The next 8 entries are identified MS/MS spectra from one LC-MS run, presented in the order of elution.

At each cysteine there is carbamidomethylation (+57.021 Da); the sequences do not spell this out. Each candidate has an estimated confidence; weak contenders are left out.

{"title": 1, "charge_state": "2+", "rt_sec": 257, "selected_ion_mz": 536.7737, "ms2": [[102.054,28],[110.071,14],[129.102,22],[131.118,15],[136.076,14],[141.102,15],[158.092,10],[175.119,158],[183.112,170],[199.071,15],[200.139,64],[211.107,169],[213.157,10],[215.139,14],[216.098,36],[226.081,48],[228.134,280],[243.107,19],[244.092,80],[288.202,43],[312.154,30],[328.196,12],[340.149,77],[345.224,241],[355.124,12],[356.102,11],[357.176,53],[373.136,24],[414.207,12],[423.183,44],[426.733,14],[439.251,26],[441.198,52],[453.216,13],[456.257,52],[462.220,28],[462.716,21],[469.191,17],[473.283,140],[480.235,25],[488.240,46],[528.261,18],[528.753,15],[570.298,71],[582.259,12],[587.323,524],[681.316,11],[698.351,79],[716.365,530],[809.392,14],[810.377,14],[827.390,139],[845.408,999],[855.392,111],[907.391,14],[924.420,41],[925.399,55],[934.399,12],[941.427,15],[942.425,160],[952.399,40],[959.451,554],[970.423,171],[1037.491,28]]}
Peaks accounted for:
mz,ion
175.119,y1
288.202,y2
345.224,y3
473.283,y4
587.323,y5
716.365,y6
845.408,y7
959.451,y8
228.134,b2
357.176,b3
158.092,y1-NH3
328.196,y3-NH3
456.257,y4-NH3
570.298,y5-NH3
698.351,y6-H2O
827.390,y7-H2O
414.207,y7-H2O++
942.425,y8-NH3
211.107,b2-NH3
340.149,b3-NH3
469.191,b4-NH3
200.139,a2
528.261,precursor-NH3++
216.098,internal-NE-CO
226.081,internal-NE-H2O
243.107,internal-NQ
244.092,internal-NE
355.124,internal-NEE-H2O
373.136,internal-NEE
102.054,imm. E
Suggested sequence: LNEENQGLR
Confidence in the match: 0.99

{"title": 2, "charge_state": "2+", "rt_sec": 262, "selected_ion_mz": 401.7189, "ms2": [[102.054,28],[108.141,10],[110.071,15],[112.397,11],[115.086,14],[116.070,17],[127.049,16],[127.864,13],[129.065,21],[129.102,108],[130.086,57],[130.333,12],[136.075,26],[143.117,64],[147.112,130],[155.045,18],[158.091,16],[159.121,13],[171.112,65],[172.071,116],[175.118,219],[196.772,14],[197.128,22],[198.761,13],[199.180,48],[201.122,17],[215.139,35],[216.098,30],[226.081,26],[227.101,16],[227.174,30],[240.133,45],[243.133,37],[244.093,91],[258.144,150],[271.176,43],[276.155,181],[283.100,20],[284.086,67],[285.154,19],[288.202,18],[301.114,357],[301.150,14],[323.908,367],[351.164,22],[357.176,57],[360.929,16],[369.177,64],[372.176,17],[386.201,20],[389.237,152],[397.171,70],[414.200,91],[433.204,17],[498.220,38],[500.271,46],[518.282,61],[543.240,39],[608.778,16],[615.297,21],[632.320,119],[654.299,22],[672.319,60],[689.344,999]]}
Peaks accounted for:
mz,ion
147.112,y1
276.155,y2
389.237,y3
518.282,y4
632.320,y5
689.344,y6
171.112,b2
285.154,b3
414.200,b4
129.102,y1-H2O
130.086,y1-NH3
258.144,y2-H2O
500.271,y4-H2O
615.297,y5-NH3
672.319,y6-NH3
397.171,b4-NH3
143.117,a2
386.201,a4
172.071,internal-GN
215.139,internal-EL-CO
216.098,internal-NE-CO
226.081,internal-NE-H2O
243.133,internal-EL
244.093,internal-NE
283.100,internal-GNE-H2O
301.114,internal-GNE
357.176,internal-NEL
372.176,internal-ELE
102.054,imm. E
Suggested sequence: IGNELEK
Confidence in the match: 0.99

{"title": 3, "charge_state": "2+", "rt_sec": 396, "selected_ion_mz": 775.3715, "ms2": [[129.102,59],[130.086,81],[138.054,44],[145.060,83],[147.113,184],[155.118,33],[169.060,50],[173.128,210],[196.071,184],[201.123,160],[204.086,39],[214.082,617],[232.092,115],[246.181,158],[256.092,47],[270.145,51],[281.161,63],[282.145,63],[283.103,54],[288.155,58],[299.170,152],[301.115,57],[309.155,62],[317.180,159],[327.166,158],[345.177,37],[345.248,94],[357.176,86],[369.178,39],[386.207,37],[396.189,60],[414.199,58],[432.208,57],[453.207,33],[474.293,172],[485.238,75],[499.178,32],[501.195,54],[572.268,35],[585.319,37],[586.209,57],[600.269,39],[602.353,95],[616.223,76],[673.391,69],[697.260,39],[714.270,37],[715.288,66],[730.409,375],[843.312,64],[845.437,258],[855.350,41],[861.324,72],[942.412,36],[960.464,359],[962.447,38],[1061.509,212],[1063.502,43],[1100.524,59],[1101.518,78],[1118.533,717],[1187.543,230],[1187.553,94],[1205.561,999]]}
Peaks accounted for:
mz,ion
147.113,y1
246.181,y2
345.248,y3
474.293,y4
602.353,y5
673.391,y6
730.409,y7
845.437,y8
960.464,y9
1061.509,y10
1118.533,y11
1205.561,y12
145.060,b2
232.092,b3
345.177,b4
432.208,b5
129.102,y1-H2O
130.086,y1-NH3
585.319,y5-NH3
1100.524,y11-H2O
1187.553,y12-H2O
214.082,b3-H2O
327.166,b4-H2O
414.199,b5-H2O
572.268,b7-H2O
317.180,a4
173.128,internal-SL-CO
201.123,internal-SL
270.145,internal-SSL-H2O
288.155,internal-SSL
357.176,internal-QEV
1101.518,y11-H2O isotope
Suggested sequence: GSSLSGTDDGAQEVVK
Confidence in the match: 0.99

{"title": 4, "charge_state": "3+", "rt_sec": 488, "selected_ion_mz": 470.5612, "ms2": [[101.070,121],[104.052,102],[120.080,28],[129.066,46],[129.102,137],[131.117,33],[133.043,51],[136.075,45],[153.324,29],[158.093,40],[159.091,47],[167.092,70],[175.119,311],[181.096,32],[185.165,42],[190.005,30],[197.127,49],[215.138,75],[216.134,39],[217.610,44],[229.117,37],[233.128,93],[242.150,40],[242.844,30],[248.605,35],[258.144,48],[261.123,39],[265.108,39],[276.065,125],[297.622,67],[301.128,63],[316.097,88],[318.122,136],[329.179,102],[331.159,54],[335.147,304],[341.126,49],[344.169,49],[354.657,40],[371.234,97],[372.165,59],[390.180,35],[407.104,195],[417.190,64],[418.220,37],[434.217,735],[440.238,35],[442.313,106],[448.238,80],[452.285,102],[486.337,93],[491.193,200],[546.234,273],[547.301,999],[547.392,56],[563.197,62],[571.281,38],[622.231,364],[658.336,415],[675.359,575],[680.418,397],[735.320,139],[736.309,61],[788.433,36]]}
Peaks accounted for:
mz,ion
175.119,y1
335.147,y2
434.217,y3
217.610,y3++
547.301,y4
675.359,y5
788.433,y6
216.134,b2
331.159,b3
491.193,b4
622.231,b5
735.320,b6
158.093,y1-NH3
318.122,y2-NH3
417.190,y3-NH3
658.336,y5-NH3
242.150,internal-LQ
276.065,internal-DC
407.104,internal-DCM
101.070,imm. Q
104.052,imm. M
133.043,imm. C(cam)
Suggested sequence: SKDCMLQIVCR
Confidence in the match: 0.99

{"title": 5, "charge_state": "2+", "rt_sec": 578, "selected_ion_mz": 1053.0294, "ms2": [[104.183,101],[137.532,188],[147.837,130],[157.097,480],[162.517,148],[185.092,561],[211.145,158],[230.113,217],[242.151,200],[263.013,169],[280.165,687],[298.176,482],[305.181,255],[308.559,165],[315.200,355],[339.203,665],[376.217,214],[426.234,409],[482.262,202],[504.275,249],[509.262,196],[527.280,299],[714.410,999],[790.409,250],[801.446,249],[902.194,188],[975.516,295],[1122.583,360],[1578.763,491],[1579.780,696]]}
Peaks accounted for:
mz,ion
305.181,y3
376.217,y4
504.275,y5
714.410,y7
801.446,y8
975.516,y10
1122.583,y11
1578.763,y16
185.092,b2
298.176,b3
426.234,b4
527.280,b5
280.165,b3-H2O
509.262,b5-H2O
157.097,a2
211.145,internal-PL
230.113,internal-QT
242.151,internal-LQ
339.203,internal-PLQ
Suggested sequence: SPLQTPSSGQFSSSPIQASAK
Confidence in the match: 0.99

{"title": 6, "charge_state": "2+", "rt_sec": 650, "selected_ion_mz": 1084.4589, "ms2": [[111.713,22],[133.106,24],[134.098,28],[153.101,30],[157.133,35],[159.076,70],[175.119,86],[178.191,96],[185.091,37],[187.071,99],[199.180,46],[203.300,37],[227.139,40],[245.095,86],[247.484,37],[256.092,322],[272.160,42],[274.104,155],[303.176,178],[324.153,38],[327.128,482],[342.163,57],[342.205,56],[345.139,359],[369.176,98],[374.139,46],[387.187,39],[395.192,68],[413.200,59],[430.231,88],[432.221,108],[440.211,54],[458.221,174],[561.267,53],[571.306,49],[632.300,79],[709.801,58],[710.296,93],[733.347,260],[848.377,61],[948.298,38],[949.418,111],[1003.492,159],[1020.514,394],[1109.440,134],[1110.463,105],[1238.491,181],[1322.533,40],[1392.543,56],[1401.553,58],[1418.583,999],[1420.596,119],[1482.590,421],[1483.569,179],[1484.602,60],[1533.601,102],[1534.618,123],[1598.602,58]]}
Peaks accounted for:
mz,ion
175.119,y1
303.176,y2
432.221,y3
561.267,y4
632.300,y5
733.347,y6
848.377,y7
949.418,y8
1109.440,y9
1238.491,y10
1482.590,y12
187.071,b2
274.104,b3
345.139,b4
458.221,b5
571.306,b6
1418.583,y12-CH4SO
1533.601,y13-CH4SO
256.092,b3-H2O
327.128,b4-H2O
440.211,b5-H2O
159.076,a2
430.231,a5
245.095,internal-PM[Oxidation]
272.160,internal-SAL
342.205,internal-LLD
374.139,internal-PM[Oxidation]E
Suggested sequence: DASALLDPM[Oxidation]ECTDTAEEQR
Confidence in the match: 0.99

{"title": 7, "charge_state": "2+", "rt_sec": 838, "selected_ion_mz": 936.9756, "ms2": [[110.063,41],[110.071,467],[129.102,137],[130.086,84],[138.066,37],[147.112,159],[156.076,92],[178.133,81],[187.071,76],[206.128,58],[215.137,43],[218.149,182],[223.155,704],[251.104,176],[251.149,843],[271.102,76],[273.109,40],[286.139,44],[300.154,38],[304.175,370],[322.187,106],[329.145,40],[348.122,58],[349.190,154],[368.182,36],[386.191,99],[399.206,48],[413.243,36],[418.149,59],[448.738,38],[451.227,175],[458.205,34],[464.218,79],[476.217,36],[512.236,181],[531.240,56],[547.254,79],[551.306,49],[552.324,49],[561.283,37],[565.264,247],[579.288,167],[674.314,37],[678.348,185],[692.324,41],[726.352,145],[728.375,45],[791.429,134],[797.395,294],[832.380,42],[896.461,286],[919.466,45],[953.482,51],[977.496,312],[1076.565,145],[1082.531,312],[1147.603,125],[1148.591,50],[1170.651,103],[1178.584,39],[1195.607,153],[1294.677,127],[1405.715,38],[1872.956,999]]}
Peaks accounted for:
mz,ion
147.112,y1
218.149,y2
349.190,y3
464.218,y4
565.264,y5
678.348,y6
791.429,y7
977.496,y9
1076.565,y10
1147.603,y11
1294.677,y12
251.149,b2
322.187,b3
451.227,b4
579.288,b5
726.352,b6
797.395,b7
896.461,b8
448.738,b8++
953.482,b9
1082.531,b10
1195.607,b11
129.102,y1-H2O
130.086,y1-NH3
547.254,y5-H2O
1405.715,y13-NH3
304.175,b3-H2O
561.283,b5-H2O
1178.584,b11-NH3
223.155,a2
1872.956,precursor
187.071,internal-GE
215.137,internal-IT
286.139,internal-VGE
300.154,internal-GEI
329.145,internal-AEQ
348.122,internal-TDM
110.071,imm. H
Suggested sequence: HLAEQFAVGEIITDMAK
Confidence in the match: 0.99

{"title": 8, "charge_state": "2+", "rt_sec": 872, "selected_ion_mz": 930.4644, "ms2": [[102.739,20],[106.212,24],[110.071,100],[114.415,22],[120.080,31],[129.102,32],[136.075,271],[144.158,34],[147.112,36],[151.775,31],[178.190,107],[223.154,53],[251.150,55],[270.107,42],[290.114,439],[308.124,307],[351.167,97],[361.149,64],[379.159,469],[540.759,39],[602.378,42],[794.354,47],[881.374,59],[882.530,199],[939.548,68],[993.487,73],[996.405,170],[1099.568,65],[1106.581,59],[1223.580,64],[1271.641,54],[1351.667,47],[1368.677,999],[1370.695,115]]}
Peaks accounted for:
mz,ion
147.112,y1
882.530,y8
939.548,y9
1099.568,y10
1271.641,y12
1368.677,y13
308.124,b3
379.159,b4
129.102,y1-H2O
1351.667,y13-NH3
290.114,b3-H2O
361.149,b4-H2O
351.167,a4
270.107,internal-PGD
136.075,imm. Y
Suggested sequence: GSYAIPGDCGPPLSDLLK
Confidence in the match: 0.90

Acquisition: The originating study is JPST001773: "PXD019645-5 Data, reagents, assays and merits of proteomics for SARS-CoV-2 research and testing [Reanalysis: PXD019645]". Peptides were generated by digestion with trypsin. Tandem mass spectra were obtained on Orbitrap Fusion Lumos.